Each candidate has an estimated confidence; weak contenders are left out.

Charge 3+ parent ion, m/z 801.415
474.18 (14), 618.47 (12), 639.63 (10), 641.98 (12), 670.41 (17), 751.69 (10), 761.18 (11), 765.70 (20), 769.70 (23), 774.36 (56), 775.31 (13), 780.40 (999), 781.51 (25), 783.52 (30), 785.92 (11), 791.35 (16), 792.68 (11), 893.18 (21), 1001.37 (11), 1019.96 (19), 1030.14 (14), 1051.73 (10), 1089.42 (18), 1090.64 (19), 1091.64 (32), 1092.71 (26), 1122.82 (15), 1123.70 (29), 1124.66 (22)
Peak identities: nothing assigned
Putative IDs: unknown

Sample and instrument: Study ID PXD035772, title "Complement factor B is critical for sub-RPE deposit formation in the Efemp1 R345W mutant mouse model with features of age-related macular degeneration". The sample under study is from Mus musculus. Proteins were digested with trypsin. Spectra were acquired by CID fragmentation; the instrument was Orbitrap Fusion Lumos. Low-resolution MS/MS; allow 0.5 m/z on fragment masses.